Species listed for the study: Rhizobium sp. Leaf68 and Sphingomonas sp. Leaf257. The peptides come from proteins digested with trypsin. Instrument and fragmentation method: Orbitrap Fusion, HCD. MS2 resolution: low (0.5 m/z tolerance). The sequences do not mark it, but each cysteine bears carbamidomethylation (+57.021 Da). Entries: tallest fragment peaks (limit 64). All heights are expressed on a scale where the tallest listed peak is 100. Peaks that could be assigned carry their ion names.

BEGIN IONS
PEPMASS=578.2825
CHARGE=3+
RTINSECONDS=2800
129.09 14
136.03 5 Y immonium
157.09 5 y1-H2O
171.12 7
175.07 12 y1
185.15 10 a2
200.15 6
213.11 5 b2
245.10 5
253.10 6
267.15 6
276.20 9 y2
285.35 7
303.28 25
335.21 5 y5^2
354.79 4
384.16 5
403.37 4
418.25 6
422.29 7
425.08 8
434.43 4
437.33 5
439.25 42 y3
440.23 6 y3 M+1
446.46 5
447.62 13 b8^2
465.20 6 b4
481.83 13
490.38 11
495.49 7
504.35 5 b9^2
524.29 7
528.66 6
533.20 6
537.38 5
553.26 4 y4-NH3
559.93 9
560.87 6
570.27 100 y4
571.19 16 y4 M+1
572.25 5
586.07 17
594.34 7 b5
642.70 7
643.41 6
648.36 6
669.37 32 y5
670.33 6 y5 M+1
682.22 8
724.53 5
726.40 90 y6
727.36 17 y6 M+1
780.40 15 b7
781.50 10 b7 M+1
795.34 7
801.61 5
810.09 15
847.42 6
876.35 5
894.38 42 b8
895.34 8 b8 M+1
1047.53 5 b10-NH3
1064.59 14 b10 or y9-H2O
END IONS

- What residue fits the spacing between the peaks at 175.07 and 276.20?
  It works out to 101.13, which fits threonine (T) (residue mass 101.05).

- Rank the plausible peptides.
  #1 VIDHEGENLGVMYTR (prob. 99%)

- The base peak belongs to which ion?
  It is y4 at m/z 570.27: the last 4 residues (MYTR), charge 1+.

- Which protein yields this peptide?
  Translation initiation factor IF-3 (infC, A0ABU5LLT8, Sphingomonas sanguinis), residues 27 to 41; the same sequence is also encoded elsewhere (other genes: 1).

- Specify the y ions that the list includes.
  y1, y2, y3, y4, y5 and y6.

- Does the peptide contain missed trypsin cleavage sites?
  Missed cleavages: none.